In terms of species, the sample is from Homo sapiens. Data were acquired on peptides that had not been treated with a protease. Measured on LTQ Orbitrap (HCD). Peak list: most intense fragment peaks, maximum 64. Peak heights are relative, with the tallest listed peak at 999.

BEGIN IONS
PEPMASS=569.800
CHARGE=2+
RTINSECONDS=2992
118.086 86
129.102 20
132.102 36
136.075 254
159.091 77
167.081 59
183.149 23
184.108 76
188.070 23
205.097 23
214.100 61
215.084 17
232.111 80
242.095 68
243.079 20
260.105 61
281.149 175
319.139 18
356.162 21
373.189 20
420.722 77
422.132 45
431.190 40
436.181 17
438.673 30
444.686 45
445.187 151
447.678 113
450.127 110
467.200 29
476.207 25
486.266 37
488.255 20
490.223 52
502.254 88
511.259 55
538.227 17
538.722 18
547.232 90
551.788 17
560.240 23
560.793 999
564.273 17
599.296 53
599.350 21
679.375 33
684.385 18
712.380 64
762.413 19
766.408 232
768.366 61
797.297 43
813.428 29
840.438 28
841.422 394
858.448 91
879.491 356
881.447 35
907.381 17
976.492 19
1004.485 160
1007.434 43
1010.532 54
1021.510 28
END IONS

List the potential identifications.
QMISRIEYV [near certain]

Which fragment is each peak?
118.086: y1 | 281.149: y2 | 679.375: y5 | 766.408: y6 | 879.491: y7 | 1010.532: y8 | 260.105: b2 | 373.189: b3 | 858.448: b7 | 1021.510: b8 | 511.259: b8^2 | 242.095: b2-H2O | 243.079: b2-NH3 | 356.162: b3-NH3 | 599.296: b5-NH3 | 712.380: b6-NH3 | 840.438: b7-H2O | 841.422: b7-NH3 | 420.722: b7-H2O^2 | 1004.485: b8-NH3 | 502.254: b8-H2O^2 | 232.111: a2 | 560.793: p-H2O^2 | 486.266: SRIE internal | 136.075: imm Y

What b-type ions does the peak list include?
b2, b3, b7 and b8.

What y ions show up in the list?
y1, y2, y5, y6, y7 and y8.

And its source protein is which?
Casein kinase I isoform alpha-like (CSNK1A1L, Q8N752), residues 119 to 127 (not unique: other genes encoding it, 1).